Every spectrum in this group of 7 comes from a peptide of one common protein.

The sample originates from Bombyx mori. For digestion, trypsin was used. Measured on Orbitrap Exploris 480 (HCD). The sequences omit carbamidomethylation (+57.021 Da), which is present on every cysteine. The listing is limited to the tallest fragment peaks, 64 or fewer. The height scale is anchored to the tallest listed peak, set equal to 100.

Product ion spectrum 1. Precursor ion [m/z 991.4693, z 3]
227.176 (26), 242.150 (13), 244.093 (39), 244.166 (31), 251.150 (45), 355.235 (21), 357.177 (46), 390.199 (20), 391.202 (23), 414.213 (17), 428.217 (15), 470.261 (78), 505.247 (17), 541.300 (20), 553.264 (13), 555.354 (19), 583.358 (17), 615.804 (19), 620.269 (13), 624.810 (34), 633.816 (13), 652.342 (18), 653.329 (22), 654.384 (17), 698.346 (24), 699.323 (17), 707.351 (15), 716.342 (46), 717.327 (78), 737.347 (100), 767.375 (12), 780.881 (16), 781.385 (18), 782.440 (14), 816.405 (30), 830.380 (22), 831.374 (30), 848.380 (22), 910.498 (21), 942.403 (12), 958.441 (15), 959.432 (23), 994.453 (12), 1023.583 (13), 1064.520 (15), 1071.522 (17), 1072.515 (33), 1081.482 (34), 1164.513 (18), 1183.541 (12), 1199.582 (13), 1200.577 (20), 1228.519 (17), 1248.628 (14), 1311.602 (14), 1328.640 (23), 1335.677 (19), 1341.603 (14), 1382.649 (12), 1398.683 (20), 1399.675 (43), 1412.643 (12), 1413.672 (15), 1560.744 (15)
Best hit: LHYIGHSQGATTFFALM(+15.99)SEQPSYNEK
Chance of being right: 0.99
Fragment annotation: 390.199: y3, 553.264: y4, 737.347: y6, 994.453: y8, 1081.482: y9, 1228.519: y10, 1341.603: y11, 1412.643: y12, 251.150: b2, 414.213: b3, 1064.520: b10, 633.816: b12^2, 707.351: b13^2, 1560.744: b14, 780.881: b14^2, 816.405: b15^2, 848.380: y7-17, 1164.513: y10-64, 1248.628: b12-18, 624.810: b12-18^2, 698.346: b13-18^2, 781.385: b14^2 iso1
Further peaks fit a co-eluting peptide: ILQDIAQQLQNPNNM(+15.99)PK (2+), giving 227.176: b2, 244.166: y2, 355.235: b3, 391.202: y3, 470.261: b4, 505.247: y4, 654.384: b6, 716.342: y6, 782.440: b7, 830.380: y7, 910.498: b8, 958.441: y8, 1023.583: b9, 1071.522: y9, 1199.582: y10, 1398.683: y12

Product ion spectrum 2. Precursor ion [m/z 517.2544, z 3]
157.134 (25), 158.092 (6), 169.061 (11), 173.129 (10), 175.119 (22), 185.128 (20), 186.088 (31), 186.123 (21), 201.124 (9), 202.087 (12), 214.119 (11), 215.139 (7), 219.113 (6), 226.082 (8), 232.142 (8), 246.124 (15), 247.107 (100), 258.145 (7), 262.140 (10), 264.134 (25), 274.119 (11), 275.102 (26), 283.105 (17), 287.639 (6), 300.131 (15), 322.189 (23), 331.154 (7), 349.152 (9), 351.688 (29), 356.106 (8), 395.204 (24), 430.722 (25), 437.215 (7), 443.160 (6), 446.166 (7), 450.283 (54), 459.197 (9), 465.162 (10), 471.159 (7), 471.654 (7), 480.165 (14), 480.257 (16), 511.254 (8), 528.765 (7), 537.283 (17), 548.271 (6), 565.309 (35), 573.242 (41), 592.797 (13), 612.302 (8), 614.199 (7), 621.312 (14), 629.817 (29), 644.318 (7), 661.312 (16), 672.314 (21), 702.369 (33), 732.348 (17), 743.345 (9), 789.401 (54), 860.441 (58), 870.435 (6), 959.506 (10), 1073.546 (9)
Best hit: QYGQNVASHDFRK
Chance of being right: 0.99
Fragment annotation: 450.283: y3, 565.309: y4, 702.369: y5, 351.688: y5^2, 789.401: y6, 395.204: y6^2, 860.441: y7, 430.722: y7^2, 959.506: y8, 480.257: y8^2, 1073.546: y9, 537.283: y9^2, 629.817: y11^2, 349.152: b3, 528.765: y9-17^2, 592.797: y10-17^2, 621.312: y11-17^2, 274.119: b2-18, 275.102: b2-17, 459.197: b4-18, 573.242: b5-18, 672.314: b6-18, 743.345: b7-18, 264.134: a2, 511.254: prec-18^3, 158.092: int(GQ-28), 186.088: int(GQ), 186.123: int(NV-28), 214.119: int(NV), 258.145: int(VAS), 300.131: int(GQN)

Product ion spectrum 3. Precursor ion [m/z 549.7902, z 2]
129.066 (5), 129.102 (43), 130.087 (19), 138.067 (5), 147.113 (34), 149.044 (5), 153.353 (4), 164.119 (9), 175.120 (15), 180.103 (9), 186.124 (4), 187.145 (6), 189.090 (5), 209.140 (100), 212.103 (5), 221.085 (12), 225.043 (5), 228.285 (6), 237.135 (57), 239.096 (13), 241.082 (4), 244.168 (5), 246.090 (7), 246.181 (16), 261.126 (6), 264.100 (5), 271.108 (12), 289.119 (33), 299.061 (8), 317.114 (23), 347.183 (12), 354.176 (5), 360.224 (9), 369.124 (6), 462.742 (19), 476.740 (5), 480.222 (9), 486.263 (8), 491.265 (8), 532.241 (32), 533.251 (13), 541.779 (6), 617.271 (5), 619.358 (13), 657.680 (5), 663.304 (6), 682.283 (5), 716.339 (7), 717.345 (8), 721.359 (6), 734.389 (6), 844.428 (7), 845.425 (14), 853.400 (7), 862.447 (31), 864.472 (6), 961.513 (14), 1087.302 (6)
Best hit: HVQDKMNVK
Chance of being right: 0.99
Fragment annotation: 147.113: y1, 246.181: y2, 360.224: y3, 491.265: y4, 619.358: y5, 734.389: y6, 862.447: y7, 961.513: y8, 237.135: b2, 480.222: b4, 853.400: b7, 476.740: b8^2, 129.102: y1-18, 130.087: y1-17, 844.428: y7-18, 845.425: y7-17, 347.183: b3-18, 209.140: a2, 246.090: int(MN)

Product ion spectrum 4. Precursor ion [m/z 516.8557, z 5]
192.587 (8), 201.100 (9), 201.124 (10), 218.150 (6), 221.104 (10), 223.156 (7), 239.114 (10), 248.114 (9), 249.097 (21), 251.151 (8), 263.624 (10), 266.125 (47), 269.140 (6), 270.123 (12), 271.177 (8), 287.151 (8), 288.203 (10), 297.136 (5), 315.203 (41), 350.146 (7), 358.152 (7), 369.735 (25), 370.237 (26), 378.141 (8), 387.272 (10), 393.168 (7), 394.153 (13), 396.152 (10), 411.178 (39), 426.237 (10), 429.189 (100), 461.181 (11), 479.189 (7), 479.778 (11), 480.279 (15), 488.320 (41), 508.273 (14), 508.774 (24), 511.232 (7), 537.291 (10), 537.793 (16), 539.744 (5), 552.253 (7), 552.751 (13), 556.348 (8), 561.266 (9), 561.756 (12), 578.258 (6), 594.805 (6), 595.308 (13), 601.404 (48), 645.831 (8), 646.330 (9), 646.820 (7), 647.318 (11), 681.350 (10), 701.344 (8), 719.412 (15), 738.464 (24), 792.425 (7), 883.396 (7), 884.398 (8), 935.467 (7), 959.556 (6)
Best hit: HQYPVEEHTVATDDGYHLTVLR
Chance of being right: 0.99
Fragment annotation: 288.203: y2, 387.272: y3, 488.320: y4, 601.404: y5, 738.464: y6, 369.735: y6^2, 479.778: y8^2, 537.291: y9^2, 594.805: y10^2, 266.125: b2, 429.189: b3, 263.624: b4^2, 883.396: b7, 271.177: y2-17, 248.114: b2-18, 249.097: b2-17, 411.178: b3-18, 552.253: b9-18^2, 201.124: int(TV), 221.104: int(HT-18), 223.156: int(HL-28), 239.114: int(HT), 251.151: int(HL), 358.152: int(GYH), 378.141: int(EEH-18), 396.152: int(EEH)

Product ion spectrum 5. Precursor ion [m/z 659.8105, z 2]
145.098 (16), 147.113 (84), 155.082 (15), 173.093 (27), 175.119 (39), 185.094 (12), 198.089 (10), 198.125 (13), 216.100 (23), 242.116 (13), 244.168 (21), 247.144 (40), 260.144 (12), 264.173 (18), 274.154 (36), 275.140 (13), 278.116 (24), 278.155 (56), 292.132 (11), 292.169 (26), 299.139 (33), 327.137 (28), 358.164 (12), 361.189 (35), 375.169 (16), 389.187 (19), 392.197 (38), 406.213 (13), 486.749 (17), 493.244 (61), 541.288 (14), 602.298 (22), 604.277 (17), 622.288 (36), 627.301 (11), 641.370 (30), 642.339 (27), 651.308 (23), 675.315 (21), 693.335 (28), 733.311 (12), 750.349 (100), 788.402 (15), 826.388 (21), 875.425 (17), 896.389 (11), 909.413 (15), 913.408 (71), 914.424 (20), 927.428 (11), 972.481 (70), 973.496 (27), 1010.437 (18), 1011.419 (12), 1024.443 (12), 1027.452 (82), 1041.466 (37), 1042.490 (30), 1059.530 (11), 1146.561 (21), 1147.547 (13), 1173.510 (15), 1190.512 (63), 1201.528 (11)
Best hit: KYNYGAETNMK
Chance of being right: 0.99
Fragment annotation: 147.113: y1, 278.155: y2, 392.197: y3, 493.244: y4, 622.288: y5, 693.335: y6, 750.349: y7, 913.408: y8, 1027.452: y9, 1190.512: y10, 292.169: b2, 406.213: b3, 826.388: b7, 927.428: b8, 1041.466: b9, 260.144: y2-18, 375.169: y3-17, 604.277: y5-18, 675.315: y6-18, 733.311: y7-17, 896.389: y8-17, 1010.437: y9-17, 1173.510: y10-17, 274.154: b2-18, 275.140: b2-17, 389.187: b3-17, 909.413: b8-18, 1024.443: b9-17, 264.173: a2, 198.089: int(TN-18), 216.100: int(TN), 278.116: int(YN), 292.132: int(YGA)

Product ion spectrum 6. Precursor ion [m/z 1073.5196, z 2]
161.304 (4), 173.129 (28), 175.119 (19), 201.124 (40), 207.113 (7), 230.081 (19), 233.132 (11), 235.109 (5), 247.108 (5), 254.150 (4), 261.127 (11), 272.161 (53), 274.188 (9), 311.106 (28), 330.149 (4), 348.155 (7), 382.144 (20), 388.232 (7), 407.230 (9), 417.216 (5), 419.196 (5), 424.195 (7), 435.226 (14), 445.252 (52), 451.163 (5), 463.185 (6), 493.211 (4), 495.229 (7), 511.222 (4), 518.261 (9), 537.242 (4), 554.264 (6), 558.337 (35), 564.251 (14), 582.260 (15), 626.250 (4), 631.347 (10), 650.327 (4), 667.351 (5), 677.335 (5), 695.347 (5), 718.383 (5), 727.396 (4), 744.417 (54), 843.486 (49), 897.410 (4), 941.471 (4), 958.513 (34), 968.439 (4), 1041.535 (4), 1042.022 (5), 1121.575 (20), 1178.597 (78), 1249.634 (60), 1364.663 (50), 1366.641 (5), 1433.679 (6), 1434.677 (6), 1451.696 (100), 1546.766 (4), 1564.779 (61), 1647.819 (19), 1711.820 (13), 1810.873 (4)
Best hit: SLAYM(+15.99)LSDAGYDVWLGNVR
Chance of being right: 0.99
Fragment annotation: 175.119: y1, 274.188: y2, 388.232: y3, 445.252: y4, 558.337: y5, 744.417: y6, 843.486: y7, 958.513: y8, 1121.575: y9, 1178.597: y10, 1249.634: y11, 1364.663: y12, 1451.696: y13, 1564.779: y14, 1711.820: y15, 201.124: b2, 272.161: b3, 435.226: b4, 582.260: b5, 695.347: b6, 897.410: b8, 968.439: b9, 727.396: y6-17, 1433.679: y13-18, 1434.677: y13-17, 1546.766: y14-18, 1647.819: y15-64, 1810.873: y16-64, 254.150: b3-18, 417.216: b4-18, 518.261: b5-64, 564.251: b5-18, 631.347: b6-64, 677.335: b6-18, 718.383: b7-64, 173.129: a2, 407.230: a4, 554.264: a5, 667.351: a6, 207.113: int(AY-28), 233.132: int(M(+15.99)L-28), 235.109: int(AY), 261.127: int(M(+15.99)L), 311.106: int(YM(+15.99)), 382.144: int(AYM(+15.99)), 463.185: int(M(+15.99)LSD), 495.229: int(LAYM(+15.99)), 511.222: int(YM(+15.99)LS)

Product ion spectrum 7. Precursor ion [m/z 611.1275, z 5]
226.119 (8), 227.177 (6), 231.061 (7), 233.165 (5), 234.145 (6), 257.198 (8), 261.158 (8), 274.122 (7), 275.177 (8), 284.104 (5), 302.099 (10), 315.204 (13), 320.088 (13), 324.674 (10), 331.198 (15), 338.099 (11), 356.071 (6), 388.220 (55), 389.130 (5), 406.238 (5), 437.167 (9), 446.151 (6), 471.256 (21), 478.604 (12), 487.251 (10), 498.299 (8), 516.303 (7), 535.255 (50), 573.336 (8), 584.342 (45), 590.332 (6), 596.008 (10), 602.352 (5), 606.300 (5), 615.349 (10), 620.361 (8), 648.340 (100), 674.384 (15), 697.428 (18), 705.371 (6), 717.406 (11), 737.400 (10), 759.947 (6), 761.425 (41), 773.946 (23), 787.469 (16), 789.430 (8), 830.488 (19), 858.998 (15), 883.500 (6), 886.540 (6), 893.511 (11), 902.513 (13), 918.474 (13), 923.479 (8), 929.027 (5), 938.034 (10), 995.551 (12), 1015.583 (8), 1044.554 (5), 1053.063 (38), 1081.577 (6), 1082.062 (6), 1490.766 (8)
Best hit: DDKKKPVALLMHGLLGSADDWLLM(+15.99)GPSK
Chance of being right: 0.99
Fragment annotation: 234.145: y2, 331.198: y3, 388.220: y4, 535.255: y5, 648.340: y6, 324.674: y6^2, 761.425: y7, 231.061: b2, 487.251: b4, 615.349: b5, 406.238: b7^2, 498.299: b9^2, 620.361: b11^2, 717.406: b13^2, 478.604: b13^3, 773.946: b14^2, 516.303: b14^3, 830.488: b15^2, 858.998: b16^2, 902.513: b17^2, 938.034: b18^2, 995.551: b19^2, 1053.063: b20^2, 471.256: y5-64, 584.342: y6-64, 697.428: y7-64, 883.500: y8-64, 893.511: b17-18^2, 929.027: b18-18^2, 1044.554: b20-17^2, 227.177: int(LL), 257.198: int(KK), 302.099: int(ADD), 389.130: int(SADD)

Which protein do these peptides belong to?
Egg-specific protein (693022, Q17219).

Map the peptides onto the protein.
HVQDKMNVK (97-105), HQYPVEEHTVATDDGYHLTVLR (199-220), DDKKKPVALLMHGLLGSADDWLLMGPSK (229-256), SLAYMLSDAGYDVWLGNVR (257-275), LHYIGHSQGATTFFALMSEQPSYNEK (322-347), QYGQNVASHDFRK (453-465), KYNYGAETNMK (465-475).

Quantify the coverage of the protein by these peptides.
Sequence coverage is 23% (127 of 559 residues).